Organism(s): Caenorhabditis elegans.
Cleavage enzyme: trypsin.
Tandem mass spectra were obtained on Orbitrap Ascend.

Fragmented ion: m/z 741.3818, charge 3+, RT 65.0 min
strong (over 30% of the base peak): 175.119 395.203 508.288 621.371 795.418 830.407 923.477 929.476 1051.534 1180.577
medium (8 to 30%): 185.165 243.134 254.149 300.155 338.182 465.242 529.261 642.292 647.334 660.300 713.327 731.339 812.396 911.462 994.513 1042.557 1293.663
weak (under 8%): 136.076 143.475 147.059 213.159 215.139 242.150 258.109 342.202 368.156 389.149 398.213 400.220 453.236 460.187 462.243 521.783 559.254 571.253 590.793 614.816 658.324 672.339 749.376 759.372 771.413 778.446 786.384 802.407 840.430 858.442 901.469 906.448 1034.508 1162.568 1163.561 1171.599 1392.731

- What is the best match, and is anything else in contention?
  ASIQEMAVVLEGAQC(pam)IIGYR, 0.90

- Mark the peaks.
  175.119 = y1 | 338.182 = y2 | 395.203 = y3 | 508.288 = y4 | 621.371 = y5 | 795.418 = y6 | 398.213 = y6++ | 923.477 = y7 | 462.243 = y7++ | 994.513 = y8 | 1051.534 = y9 | 1180.577 = y10 | 590.793 = y10++ | 1293.663 = y11 | 647.334 = y11++ | 1392.731 = y12 | 400.220 = b4 | 529.261 = b5 | 660.300 = b6 | 731.339 = b7 | 830.407 = b8 | 929.476 = b9 | 1042.557 = b10 | 1171.599 = b11 | 906.448 = y7-NH3 | 1034.508 = y9-NH3 | 1162.568 = y10-H2O | 1163.561 = y10-NH3 | 254.149 = b3-H2O | 642.292 = b6-H2O | 713.327 = b7-H2O | 812.396 = b8-H2O | 911.462 = b9-H2O | 802.407 = a8 | 185.165 = VL-CO internal | 213.159 = VL internal | 215.139 = LE-CO internal | 242.150 = IQ internal | 243.134 = LE internal | 258.109 = QE internal | 300.155 = LEG internal | 342.202 = VLE internal | 389.149 = QEM internal | 460.187 = QEMA internal | 136.076 = Imm-Y

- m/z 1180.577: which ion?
  The identity of the m/z 1180.577 peak is y10: the last 10 residues (EGAQCIIGYR), charge 1+.

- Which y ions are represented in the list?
  y1, y2, y3, y4, y5, y6, y7, y8, y9, y10, y11 and y12.

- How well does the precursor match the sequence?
  Referenced to the computed m/z of 741.3818, the error is 0.0 ppm.